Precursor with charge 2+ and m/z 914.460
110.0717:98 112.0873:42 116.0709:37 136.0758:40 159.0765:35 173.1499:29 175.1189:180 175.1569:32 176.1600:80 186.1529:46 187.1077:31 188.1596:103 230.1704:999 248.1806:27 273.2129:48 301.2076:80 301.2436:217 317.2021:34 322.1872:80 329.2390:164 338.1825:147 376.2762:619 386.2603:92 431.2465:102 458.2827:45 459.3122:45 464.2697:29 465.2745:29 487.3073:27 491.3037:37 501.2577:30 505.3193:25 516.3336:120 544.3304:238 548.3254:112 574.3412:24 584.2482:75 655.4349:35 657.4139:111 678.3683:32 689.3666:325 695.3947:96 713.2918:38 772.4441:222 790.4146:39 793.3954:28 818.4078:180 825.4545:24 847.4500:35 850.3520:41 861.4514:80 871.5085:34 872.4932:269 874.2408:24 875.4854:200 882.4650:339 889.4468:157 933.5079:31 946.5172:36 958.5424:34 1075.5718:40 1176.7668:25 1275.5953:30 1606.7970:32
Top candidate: [+229.1629]-VGTSDEAPM[+15.9949]FGDK[+229.1629] 99%
Mods: a TMT 6/10/11-plex tag on the N-terminus, oxidation on M9 and a TMT 6/10/11-plex tag on K13
Explained intensity: 57%
From protein: Peptidyl-prolyl cis-trans isomerase FKBP5 (Fkbp5, Q64378)
Residues: 40-52
Observed mass: 1826.905 Da
Residues whose order the peaks leave open: P8-M9
Annotated peaks:
* 376.2762 = y1
* 491.3037 = y2
* 548.3254 = y3
* 695.3947 = y4
* 329.2390 = b1
* 386.2603 = b2
* 487.3073 = b3
* 574.3412 = b4
* 689.3666 = b5
* 818.4078 = b6
* 889.4468 = b7
* 678.3683 = y4-NH3
* 875.4854 = y6-CH4SO
* 946.5172 = y7-CH4SO
* 301.2436 = a1
* 459.3122 = a3
* 790.4146 = a6
* 861.4514 = a7
* 882.4650 = prec-CH4SO 2+
* 230.1704 = cleaved tag

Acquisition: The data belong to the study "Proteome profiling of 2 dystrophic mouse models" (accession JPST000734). Organism of origin: Mus musculus. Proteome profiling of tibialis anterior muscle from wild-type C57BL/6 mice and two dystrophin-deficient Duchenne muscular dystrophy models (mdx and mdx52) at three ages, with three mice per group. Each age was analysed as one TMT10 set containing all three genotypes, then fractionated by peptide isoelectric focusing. Recorded for this sample: strain: C57BL/6 background; material: tibialis anterior muscle; health: mixed: healthy and Duchenne muscular dystrophy models; time: 80 weeks of age; multiplexed genotypes: wild type, mdx, mdx52 (3 mice each); fraction: IEF fraction 19. The peptides come from proteins digested with trypsin. The fragmentation method was HCD, and the measurements were made on Q Exactive.